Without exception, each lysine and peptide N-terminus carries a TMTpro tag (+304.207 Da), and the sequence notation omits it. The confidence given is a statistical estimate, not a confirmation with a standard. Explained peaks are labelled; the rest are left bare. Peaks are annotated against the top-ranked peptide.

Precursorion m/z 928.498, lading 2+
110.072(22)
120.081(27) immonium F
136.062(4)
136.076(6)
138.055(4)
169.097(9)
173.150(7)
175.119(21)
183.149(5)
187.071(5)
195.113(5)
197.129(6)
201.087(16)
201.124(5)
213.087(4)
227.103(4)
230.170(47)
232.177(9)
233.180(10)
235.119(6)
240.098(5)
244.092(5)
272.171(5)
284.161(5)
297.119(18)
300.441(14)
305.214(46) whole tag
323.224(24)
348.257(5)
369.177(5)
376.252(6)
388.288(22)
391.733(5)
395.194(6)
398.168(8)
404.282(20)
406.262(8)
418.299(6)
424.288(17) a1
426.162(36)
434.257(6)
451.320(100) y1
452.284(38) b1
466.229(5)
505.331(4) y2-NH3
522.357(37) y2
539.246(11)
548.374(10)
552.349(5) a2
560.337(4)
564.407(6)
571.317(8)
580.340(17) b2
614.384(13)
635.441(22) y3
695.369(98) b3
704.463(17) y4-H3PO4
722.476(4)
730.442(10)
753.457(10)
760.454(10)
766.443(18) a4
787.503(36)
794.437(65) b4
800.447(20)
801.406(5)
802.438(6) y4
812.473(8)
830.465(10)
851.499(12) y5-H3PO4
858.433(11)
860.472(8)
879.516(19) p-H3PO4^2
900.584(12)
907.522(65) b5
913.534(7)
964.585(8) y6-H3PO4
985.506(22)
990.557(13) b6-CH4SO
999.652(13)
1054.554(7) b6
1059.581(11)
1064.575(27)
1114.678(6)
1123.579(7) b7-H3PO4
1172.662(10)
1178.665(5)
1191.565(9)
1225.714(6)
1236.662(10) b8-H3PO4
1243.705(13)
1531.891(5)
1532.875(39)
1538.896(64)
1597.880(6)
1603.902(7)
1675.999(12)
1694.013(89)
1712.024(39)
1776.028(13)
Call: FQDVLM[+15.9949]S[+79.9663]LAK [99%]
Modifications: oxidation on M6 and phosphorylation on S7; Monoisotopic mass: 1854.9812 Da; Cleavages seen: 9 of 9; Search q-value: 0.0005; Source protein: Talin-2 (TLN2, Q9Y4G6); Position in protein: 667-676; Organism: Homo sapiens; Residues the ladder does not order: none

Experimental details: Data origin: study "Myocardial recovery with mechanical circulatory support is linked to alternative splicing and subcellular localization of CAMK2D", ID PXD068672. Sample source (organism): Homo sapiens. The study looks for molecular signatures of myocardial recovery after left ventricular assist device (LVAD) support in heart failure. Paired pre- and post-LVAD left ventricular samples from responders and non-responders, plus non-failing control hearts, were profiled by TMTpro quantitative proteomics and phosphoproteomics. Sample conditions: material: left ventricular myocardium. Proteins were digested with trypsin. Acquired on Q Exactive HF-X. Fragment m/z values are singly charged equivalents where a charge could be assigned, and as recorded otherwise.